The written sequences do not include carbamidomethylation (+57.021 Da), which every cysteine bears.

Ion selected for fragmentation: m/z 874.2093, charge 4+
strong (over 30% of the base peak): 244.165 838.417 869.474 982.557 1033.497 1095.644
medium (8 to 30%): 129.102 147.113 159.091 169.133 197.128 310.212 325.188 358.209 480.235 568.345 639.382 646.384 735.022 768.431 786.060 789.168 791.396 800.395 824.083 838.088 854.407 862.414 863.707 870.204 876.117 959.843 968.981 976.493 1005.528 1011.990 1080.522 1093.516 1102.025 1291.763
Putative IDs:
1) [Carbamyl]-IWHHTFYNELRVAPEEHPVLLTEAPLNPK	medium, 65%
Measured neutral mass: 3492.808 Da
Ion assignments: 129.102 -> a_1 | 147.113 -> y_1 | 159.091 -> immonium W | 169.133 -> internal PV-CO | 197.128 -> internal PV | 244.165 -> y_2 | 310.212 -> internal PVL | 325.188 -> internal PLN | 358.209 -> y_3 | 480.235 -> b_3 | 568.345 -> y_5 | 639.382 -> y_6 | 646.384 -> y_12^2 | 735.022 -> b_17^3 | 768.431 -> y_7 | 800.395 -> b_19^3 | 838.088 -> b_20^3 | 869.474 -> y_8 | 959.843 -> y_25^3 | 968.981 -> b_15^2 | 982.557 -> y_9 | 1005.528 -> y_26^3 | 1033.497 -> b_16^2 | 1093.516 -> b_17-NH3^2 | 1095.644 -> y_10 | 1102.025 -> b_17^2 | 1291.763 -> y_12

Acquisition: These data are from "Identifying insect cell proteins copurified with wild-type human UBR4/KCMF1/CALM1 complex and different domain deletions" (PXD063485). Source species: Trichoplusia ni. The digest was prepared with trypsin. Recorded with HCD fragmentation (instrument: Orbitrap Exploris 480).